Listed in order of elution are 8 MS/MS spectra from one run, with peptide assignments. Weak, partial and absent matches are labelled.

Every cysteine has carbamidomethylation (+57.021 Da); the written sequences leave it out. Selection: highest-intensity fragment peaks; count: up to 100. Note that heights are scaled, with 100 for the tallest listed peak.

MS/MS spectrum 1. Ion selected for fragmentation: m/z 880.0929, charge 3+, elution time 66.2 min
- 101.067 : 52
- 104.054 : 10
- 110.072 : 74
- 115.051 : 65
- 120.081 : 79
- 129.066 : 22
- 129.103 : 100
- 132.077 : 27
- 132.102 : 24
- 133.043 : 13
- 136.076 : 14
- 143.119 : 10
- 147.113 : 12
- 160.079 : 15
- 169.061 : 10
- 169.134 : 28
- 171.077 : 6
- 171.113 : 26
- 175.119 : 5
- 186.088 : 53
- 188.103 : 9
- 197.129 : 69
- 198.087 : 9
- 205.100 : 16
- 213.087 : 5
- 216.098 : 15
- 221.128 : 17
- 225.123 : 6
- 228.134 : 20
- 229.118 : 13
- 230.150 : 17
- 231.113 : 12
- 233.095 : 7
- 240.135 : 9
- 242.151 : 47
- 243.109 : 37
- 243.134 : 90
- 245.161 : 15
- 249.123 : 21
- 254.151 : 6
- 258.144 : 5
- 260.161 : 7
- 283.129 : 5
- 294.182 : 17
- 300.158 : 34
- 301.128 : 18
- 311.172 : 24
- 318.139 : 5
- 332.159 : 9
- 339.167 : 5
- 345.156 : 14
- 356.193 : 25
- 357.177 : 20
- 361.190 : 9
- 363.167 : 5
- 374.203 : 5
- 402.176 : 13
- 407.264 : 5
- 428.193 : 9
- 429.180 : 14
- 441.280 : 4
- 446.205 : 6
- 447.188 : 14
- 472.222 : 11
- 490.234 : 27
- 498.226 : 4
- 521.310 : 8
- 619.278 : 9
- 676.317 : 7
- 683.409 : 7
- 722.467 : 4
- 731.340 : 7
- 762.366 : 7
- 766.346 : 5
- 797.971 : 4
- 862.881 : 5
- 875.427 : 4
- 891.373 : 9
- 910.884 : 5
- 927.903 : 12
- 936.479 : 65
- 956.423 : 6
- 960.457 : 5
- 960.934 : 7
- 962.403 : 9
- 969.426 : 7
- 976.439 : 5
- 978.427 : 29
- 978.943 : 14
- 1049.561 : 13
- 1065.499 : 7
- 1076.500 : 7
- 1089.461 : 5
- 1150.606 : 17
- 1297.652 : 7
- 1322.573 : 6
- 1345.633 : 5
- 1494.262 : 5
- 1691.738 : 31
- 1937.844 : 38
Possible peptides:
1) MTKEEFDLACSELHYTPVLGGQL [very strong, 99%]
Modifications: only the fixed ones
Molecular formula: C116H180N28O38S2
Bonds covered: 13 of 22
Protein match: Transketolase (FUT82_14175, A0A0B7GWV7)
Location: 254-276
Order not fixed by the main ion series: M1-T2, D7-A9, C10-H14, P17-V18
Explained peaks: 132.102 [y1]; 260.161 [y2]; 374.203 [y4]; 683.409 [y7]; 233.095 [b2]; 361.190 [b3]; 490.234 [b4]; 619.278 [b5]; 766.346 [b6]; 1065.499 [b9]; 1691.738 [b14]; 927.903 [b15²⁺]; 978.427 [b16²⁺]; 1076.500 [b18²⁺]; 242.151 [y2-H2O]; 243.134 [y2-NH3]; 300.158 [y3-NH3]; 356.193 [y4-H2O]; 357.177 [y4-NH3]; 472.222 [b4-H2O]; 976.439 [b8-H2O]; 1937.844 [b16-H2O]; 969.426 [b16-H2O²⁺]; 205.100 [a2]; 228.134 [internal-LGG]; 243.109 [internal-GGQ]; 345.156 [internal-LAC]; 402.176 [internal-HYT]; 104.054 [M immonium]; 110.072 [H immonium]; 120.081 [F immonium]; 133.043 [C(cam) immonium]; 136.076 [Y immonium]
Probably mixed in: QSFTFTIGTEQNLFK, charge 2, m/z 880.95; its peaks: 147.113 [y1]; 216.098 [b2]; 294.182 [y2]; 363.167 [b3]; 407.264 [y3]; 521.310 [y4]; 936.479 [y8]; 1049.561 [y9]; 1150.606 [y10]

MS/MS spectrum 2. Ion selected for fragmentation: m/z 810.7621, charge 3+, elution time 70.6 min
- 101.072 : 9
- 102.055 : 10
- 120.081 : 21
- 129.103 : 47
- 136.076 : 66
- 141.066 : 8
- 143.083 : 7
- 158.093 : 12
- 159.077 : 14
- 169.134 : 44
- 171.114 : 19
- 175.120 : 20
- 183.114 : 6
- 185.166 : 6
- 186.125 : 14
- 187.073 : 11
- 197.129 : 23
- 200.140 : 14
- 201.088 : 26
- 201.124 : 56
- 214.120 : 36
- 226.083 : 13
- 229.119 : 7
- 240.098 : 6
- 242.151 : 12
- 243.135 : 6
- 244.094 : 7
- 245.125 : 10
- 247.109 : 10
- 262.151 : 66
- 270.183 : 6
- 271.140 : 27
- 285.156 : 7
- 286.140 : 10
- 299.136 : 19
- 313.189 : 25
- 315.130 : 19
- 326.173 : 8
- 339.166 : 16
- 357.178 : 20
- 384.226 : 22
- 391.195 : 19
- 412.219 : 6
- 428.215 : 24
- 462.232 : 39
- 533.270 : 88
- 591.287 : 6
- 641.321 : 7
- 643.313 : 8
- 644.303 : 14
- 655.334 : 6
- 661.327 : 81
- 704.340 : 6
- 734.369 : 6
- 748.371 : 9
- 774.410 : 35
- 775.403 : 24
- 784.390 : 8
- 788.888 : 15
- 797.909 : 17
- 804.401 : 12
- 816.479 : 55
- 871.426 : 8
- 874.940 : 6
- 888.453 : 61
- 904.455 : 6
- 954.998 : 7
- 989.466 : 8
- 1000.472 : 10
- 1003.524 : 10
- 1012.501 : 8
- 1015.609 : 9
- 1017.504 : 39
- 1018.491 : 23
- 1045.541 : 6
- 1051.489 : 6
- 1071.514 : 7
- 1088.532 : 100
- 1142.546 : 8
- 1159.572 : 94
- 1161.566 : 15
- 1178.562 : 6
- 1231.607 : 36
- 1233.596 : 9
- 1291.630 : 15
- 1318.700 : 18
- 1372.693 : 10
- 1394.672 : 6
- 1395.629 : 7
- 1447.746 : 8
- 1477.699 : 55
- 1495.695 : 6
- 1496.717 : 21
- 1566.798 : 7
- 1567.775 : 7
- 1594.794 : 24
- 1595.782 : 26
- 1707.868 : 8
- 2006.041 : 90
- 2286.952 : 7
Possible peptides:
1) DIPVPSNLFESTDAKPFILGNR [strong, 90%]
Modifications: none
Molecular formula: C110H172N28O34
Bonds covered: 10 of 21
Protein match: PQQ-binding-like beta-propeller repeat protein (FUT82_05460, A0A0B7GUK1)
Location: 66-87
Order not fixed by the main ion series: D1-I2, S6-L8, S11-D13, A14-K15, P16-N21
Explained peaks: 175.120 [y1]; 816.479 [y7]; 1015.609 [y9]; 1318.700 [y12]; 1447.746 [y13]; 797.909 [y14²⁺]; 954.998 [y17²⁺]; 2006.041 [y18]; 1003.524 [y18²⁺]; 229.119 [b2]; 326.173 [b3]; 158.093 [y1-NH3]; 201.124 [a2]; 102.055 [E immonium]; 120.081 [F immonium]
Probably mixed in: ADLGAYQNRLEYTVIGVNVAAENLQAAESR, charge 4, m/z 809.67; its peaks: 187.073 [b2]; 262.151 [y2]; 357.178 [b4]; 391.195 [y3]; 428.215 [b5]; 462.232 [y4]; 533.270 [y5]; 661.327 [y6]; 774.410 [y7]; 888.453 [y8]; 1017.504 [y9]; 1088.532 [y10]; 1159.572 [y11]; 1231.607 [b11]; 1372.693 [y13]; 1394.672 [b12]; 1594.794 [b14]; 1707.868 [b15]

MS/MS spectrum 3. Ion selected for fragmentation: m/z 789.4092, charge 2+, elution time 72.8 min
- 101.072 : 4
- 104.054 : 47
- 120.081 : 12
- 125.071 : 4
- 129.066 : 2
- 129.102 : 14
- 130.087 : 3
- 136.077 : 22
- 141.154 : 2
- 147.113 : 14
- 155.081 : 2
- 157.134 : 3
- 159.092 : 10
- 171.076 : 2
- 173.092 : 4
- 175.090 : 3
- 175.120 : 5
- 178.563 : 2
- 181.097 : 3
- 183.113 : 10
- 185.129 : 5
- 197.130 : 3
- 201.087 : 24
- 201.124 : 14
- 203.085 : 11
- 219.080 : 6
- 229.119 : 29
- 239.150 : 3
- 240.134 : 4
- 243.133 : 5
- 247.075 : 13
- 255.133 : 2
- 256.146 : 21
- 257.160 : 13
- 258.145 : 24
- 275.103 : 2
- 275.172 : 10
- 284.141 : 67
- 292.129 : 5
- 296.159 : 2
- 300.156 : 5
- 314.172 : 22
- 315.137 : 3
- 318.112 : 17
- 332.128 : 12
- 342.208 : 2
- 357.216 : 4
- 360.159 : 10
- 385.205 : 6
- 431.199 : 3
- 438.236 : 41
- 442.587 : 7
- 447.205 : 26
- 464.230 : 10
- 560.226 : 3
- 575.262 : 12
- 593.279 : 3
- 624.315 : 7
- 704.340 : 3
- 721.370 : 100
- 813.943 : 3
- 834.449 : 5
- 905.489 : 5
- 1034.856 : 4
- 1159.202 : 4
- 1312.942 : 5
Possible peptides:
1) LDMAELAIPWYQK [very strong, 99%]
Modifications: none
Molecular formula: C74H112N16O20S
Bonds covered: 10 of 12
Protein match: TPR repeat-containing protein TP_0095 (FUT82_03915, A0A0B7GRR9)
Location: 416-428
Order not fixed by the main ion series: L1-D2, E5-L6
Explained peaks: 147.113 [y1]; 275.172 [y2]; 438.236 [y3]; 624.315 [y4]; 721.370 [y5]; 834.449 [y6]; 905.489 [y7]; 229.119 [b2]; 360.159 [b3]; 431.199 [b4]; 129.102 [y1-H2O]; 130.087 [y1-NH3]; 257.160 [y2-H2O]; 258.145 [y2-NH3]; 704.340 [y5-NH3]; 201.124 [a2]; 157.134 [internal-LA-CO]; 173.092 [internal-AE-CO]; 175.090 [internal-MA-CO]; 185.129 [internal-LA]; 201.087 [internal-AE]; 203.085 [internal-MA]; 219.080 [internal-DM-CO]; 243.133 [internal-EL]; 247.075 [internal-DM]; 256.146 [internal-PW-CO]; 284.141 [internal-PW]; 292.129 [internal-YQ]; 296.159 [internal-AEL-H2O]; 314.172 [internal-AEL]; 318.112 [internal-DMA]; 332.128 [internal-MAE]; 447.205 [internal-PWY]; 575.262 [internal-PWYQ]; 101.072 [Q immonium]; 104.054 [M immonium]; 136.077 [Y immonium]; 159.092 [W immonium]

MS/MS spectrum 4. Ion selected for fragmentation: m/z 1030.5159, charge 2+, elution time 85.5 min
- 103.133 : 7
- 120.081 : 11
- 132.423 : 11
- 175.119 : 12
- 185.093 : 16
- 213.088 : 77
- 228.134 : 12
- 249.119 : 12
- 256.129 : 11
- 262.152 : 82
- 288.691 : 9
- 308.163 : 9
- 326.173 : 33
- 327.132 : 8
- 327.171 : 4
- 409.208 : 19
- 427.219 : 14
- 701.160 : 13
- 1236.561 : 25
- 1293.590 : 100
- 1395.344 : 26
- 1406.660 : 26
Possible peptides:
1) LNPDLTIGGIFFTMYDSR [strong, 90%]
Modifications: none
Molecular formula: C94H142N22O28S
Bonds covered: 6 of 17
Order not fixed by the main ion series: L1-N2, P3-T6, G9-D16
Explained peaks: 175.119 [y1]; 262.152 [y2]; 1236.561 [y10]; 1293.590 [y11]; 1406.660 [y12]; 228.134 [b2]; 308.163 [b3-NH3]; 185.093 [internal-PD-CO]; 213.088 [internal-PD]; 326.173 [internal-PDL]; 327.132 [internal-NPD]; 427.219 [internal-PDLT]; 120.081 [F immonium]

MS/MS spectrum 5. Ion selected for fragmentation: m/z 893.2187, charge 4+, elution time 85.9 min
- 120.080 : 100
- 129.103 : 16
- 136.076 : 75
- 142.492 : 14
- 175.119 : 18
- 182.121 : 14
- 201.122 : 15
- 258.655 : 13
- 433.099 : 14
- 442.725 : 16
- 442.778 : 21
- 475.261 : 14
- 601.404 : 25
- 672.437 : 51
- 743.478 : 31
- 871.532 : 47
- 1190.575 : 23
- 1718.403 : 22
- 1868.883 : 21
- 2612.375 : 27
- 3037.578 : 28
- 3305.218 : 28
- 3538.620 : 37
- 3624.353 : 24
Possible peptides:
1) KGVETEPAFSGSIIDTFEKQEEYIQAASLLLR [weak, 60%]
Explained peaks: 175.119 [y1]; 601.404 [y5]; 672.437 [y6]; 743.478 [y7]; 871.532 [y8]; 1190.575 [b12]; 3037.578 [y27-H2O]; 201.122 [internal-SI]; 120.080 [F immonium]; 136.076 [Y immonium]

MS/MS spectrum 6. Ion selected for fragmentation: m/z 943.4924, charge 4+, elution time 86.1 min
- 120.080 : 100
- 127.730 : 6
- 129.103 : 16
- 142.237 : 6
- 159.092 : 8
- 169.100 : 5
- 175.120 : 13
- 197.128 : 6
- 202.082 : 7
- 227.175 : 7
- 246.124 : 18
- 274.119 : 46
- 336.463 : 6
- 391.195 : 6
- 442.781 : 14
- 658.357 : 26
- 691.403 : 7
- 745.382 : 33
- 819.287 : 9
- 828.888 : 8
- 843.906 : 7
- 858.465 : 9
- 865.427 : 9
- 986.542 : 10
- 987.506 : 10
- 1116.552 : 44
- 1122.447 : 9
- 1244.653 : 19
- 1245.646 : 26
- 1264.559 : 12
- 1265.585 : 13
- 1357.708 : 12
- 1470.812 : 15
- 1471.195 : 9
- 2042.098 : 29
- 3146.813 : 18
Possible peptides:
1) SWILHLDENSSFSNVAGSLTAALLKEELSPAVSER [strong, 90%]
Modifications: none
Molecular formula: C166H264N44O56
Bonds covered: 12 of 34
Protein match: Putative threonine synthase (FUT82_09745, A0A0B7GSZ3)
Location: 40-74
Order not fixed by the main ion series: S1-W2, I3-V15, A16-A22, P30-V32, S33-E34
Explained peaks: 175.120 [y1]; 391.195 [y3]; 658.357 [y6]; 745.382 [y7]; 858.465 [y8]; 987.506 [y9]; 1116.552 [y10]; 1244.653 [y11]; 1357.708 [y12]; 1470.812 [y13]; 2042.098 [y20]; 274.119 [b2]; 865.427 [b15²⁺]; 1265.585 [b11-NH3]; 246.124 [a2]; 202.082 [internal-NS]; 227.175 [internal-IL]; 120.080 [F immonium]; 159.092 [W immonium]; 1245.646 [y11 M+1]

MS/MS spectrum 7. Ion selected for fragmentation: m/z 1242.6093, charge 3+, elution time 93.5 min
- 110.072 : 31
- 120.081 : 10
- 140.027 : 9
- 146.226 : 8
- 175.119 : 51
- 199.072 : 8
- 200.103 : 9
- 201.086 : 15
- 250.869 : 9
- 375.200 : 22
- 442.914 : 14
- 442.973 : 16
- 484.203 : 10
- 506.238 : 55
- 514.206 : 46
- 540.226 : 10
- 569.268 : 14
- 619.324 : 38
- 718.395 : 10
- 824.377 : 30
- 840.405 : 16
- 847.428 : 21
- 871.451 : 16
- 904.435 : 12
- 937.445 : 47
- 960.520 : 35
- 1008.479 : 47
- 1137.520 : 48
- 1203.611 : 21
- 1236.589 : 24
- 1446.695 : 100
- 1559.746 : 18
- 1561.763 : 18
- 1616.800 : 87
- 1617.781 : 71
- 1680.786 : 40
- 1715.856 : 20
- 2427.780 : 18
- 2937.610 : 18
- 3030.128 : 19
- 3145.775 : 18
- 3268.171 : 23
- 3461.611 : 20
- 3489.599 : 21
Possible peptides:
1) HFDDPNVLAEVSENLGAAMVGINENEIEVIMAER [strong, 90%]
Modifications: none
Molecular formula: C159H253N43O56S2
Bonds covered: 13 of 33
Protein match: Pyridoxal 5'-phosphate synthase subunit PdxS (pdxS, A0A0B7GZH6)
Location: 251-284
Order not fixed by the main ion series: H1-L15, G16-M19, N23-E24, N25-E26, A32-E33
Explained peaks: 175.119 [y1]; 375.200 [y3]; 506.238 [y4]; 619.324 [y5]; 718.395 [y6]; 847.428 [y7]; 960.520 [y8]; 1203.611 [y10]; 1446.695 [y12]; 1559.746 [y13]; 1616.800 [y14]; 1715.856 [y15]; 1680.786 [b15]; 1236.589 [parent-H2O³⁺]; 200.103 [internal-GAA]; 201.086 [internal-AE]; 110.072 [H immonium]; 120.081 [F immonium]

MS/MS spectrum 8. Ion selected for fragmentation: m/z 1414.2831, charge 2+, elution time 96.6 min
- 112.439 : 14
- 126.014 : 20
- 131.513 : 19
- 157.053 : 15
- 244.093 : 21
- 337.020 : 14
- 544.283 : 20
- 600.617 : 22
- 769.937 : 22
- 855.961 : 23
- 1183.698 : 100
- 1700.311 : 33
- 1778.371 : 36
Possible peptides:
1) DAGFLTDGDLAILTAGIPIGLAGSTNILK [weak, 60%]
Explained peaks: 1183.698 [y12]; 244.093 [b3]

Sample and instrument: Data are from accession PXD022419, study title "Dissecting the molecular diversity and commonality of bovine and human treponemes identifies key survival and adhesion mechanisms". Recorded for this sample: material: cell pellet. Enzyme: trypsin. Spectra from Q Exactive.